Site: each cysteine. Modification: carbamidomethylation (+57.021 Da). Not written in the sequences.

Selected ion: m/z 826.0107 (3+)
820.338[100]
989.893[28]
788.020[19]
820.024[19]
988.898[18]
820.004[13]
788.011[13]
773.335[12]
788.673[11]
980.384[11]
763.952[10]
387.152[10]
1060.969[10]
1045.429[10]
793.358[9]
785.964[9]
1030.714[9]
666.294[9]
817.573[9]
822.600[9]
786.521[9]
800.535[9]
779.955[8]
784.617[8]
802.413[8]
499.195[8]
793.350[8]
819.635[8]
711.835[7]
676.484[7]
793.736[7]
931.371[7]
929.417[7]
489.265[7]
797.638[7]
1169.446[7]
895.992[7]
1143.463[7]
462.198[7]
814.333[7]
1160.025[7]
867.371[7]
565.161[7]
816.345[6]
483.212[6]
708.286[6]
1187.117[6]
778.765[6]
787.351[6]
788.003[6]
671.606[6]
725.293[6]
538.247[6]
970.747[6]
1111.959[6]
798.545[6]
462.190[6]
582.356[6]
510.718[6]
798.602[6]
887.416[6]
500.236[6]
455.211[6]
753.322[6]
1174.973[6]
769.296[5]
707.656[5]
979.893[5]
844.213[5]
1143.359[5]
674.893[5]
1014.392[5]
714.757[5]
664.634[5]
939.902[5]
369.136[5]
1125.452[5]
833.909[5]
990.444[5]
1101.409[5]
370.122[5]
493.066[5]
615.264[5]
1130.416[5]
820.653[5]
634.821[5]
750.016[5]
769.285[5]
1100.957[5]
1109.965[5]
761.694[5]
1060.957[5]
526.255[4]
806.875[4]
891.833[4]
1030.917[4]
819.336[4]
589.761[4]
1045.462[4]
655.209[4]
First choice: QEEIDES(+79.97)DDDLDDKPS(+79.97)PIKK
ID confidence: 90%
Other candidates: -
Modifications: phosphorylation on S7 and phosphorylation on S16
Molecular formula: C96H156N24O48P2
Theoretical neutral mass: 2474.9979 Da
Share of listed intensity explained: 30%
Cleavages seen: 5 of 19
Protein: Arf-GAP with SH3 domain, ANK repeat and PH domain-containing protein 1 (ASAP1, Q9ULH1)
Peak assignments: 369.14 b3-H2O; 370.12 b3-NH3; 387.15 b3; 483.21 b4-NH3; 500.24 b4; 615.26 b5; 793.35 prec-H3PO4 3+; 820.00 prec-H2O 3+; 820.34 prec-NH3 3+; 931.37 y15 2+; 939.90 y16-H3PO4 2+; 979.89 y16-H2O 2+; 980.38 y16-NH3 2+; 988.90 y16 2+; 1045.43 y17 2+; 1060.97 y18-H3PO4 2+; 1100.96 y18-H2O 2+; 1101.41 b18 2+; 1109.97 y18 2+

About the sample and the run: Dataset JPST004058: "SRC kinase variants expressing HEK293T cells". Derived from Homo sapiens. Conditions of this sample: strain: HEK293T; material: cell lysate; extract: TiO2 phosphopeptide enrichment. The digest was prepared with trypsin.